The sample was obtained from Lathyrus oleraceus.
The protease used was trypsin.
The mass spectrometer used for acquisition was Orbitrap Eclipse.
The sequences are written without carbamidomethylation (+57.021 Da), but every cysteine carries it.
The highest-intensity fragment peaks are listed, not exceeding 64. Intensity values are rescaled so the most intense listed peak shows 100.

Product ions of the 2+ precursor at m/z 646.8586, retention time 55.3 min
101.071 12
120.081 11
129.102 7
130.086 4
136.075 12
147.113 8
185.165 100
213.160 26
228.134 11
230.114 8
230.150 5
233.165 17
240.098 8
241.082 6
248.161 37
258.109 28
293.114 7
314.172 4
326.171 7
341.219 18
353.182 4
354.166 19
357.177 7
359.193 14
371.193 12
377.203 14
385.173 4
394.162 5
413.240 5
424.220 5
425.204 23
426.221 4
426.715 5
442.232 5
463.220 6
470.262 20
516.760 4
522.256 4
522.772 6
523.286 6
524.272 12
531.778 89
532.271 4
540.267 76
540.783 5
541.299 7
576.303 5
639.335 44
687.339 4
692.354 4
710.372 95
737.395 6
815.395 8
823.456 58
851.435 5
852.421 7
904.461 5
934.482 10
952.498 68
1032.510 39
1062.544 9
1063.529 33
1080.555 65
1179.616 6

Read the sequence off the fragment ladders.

At charge 2+, a precursor m/z of 646.8586 gives a neutral mass of 1291.703 Da.

Reading the y ions from the C-terminus, with water plus a proton (19.018) as the start:
y1 147.113: +128.095 = K
y2 248.161: +101.048 = T
y3 377.203: +129.042 = E
y4 540.267: +163.064 = Y
y5 639.335: +99.068 = V
y6 710.372: +71.037 = A
y7 823.456: +113.084 = L/I
y8 952.498: +129.042 = E
y9 1080.555: +128.057 = Q
y10 1179.616: +99.061 = V
The gap from the last y ion to the whole peptide (MH+) is 113.09, which corresponds to L/I

b series, read from the N-terminus, starting from a proton (1.007):
b2 213.160: +212.153 = a gap that could be L/I + V
b3 341.219: +128.059 = Q
b4 470.262: +129.043 = E

Sequence matched: LVQEIAVYETK (theoretical mass 1291.702 Da). Telling L from I takes more than these masses.

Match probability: 99%
Explained peaks: 101.071: immonium Q, 129.102: y1-H2O, 130.086: y1-NH3, 136.075: immonium Y, 147.113: y1, 185.165: a2, 213.160: b2, 228.134: int VQ, 230.114: int QE-CO, 230.150: y2-H2O, 240.098: int QE-H2O, 248.161: y2, 258.109: int QE, 293.114: int YE, 314.172: int EIA, 341.219: b3, 353.182: int QEI-H2O, 357.177: int VQE, 359.193: y3-H2O, 371.193: int QEI, 377.203: y3, 394.162: int YET, 413.240: int EIAV, 442.232: int QEIA, 463.220: int AVYE, 470.262: b4, 522.256: y4-H2O, 531.778: y9-H2O++, 532.271: y9-NH3++, 540.267: y4, 540.783: y9++, 639.335: y5, 710.372: y6, 823.456: y7, 934.482: y8-H2O, 952.498: y8, 1062.544: y9-H2O, 1063.529: y9-NH3, 1080.555: y9, 1179.616: y10